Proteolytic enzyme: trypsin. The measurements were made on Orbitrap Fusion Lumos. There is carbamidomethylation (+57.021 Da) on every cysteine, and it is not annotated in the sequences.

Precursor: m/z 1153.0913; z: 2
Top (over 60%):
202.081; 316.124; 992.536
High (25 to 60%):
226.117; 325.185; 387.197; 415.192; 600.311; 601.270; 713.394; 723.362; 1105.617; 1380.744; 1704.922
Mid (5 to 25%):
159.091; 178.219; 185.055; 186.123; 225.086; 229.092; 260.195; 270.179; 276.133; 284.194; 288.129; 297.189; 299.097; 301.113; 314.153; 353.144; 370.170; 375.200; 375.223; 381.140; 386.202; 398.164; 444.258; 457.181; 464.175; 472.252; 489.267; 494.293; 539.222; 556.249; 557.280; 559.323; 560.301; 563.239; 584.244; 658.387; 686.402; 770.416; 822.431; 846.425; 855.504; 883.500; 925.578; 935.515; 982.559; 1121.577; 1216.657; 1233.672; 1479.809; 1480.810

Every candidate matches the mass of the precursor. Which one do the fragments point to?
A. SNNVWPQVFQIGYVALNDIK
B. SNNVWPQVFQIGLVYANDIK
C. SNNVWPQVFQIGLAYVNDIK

B

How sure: 99%
Assignments: [(159.09, "imm. W"), (185.06, "b2-NH3"), (202.08, "b2"), (226.12, "internal PQ"), (229.09, "internal NN"), (260.20, "y2"), (270.18, "internal GLV"), (276.13, "internal FQ"), (284.19, "internal IGL"), (288.13, "a3"), (299.10, "b3-NH3"), (301.11, "internal AND"), (316.12, "b3"), (325.19, "internal PQV"), (375.20, "internal QVF"), (375.22, "y3"), (387.20, "a4"), (398.16, "b4-NH3"), (415.19, "b4"), (464.18, "internal YAND"), (472.25, "internal PQVF"), (489.27, "y4"), (560.30, "y5"), (584.24, "b5-NH3"), (600.31, "internal PQVFQ"), (601.27, "b5"), (713.39, "internal PQVFQI"), (723.36, "y6"), (822.43, "y7"), (935.52, "y8"), (992.54, "y9"), (1105.62, "y10"), (1216.66, "y11-NH3"), (1233.67, "y11"), (1380.74, "y12"), (1479.81, "y13"), (1480.81, "y13 iso1"), (1704.92, "y15")]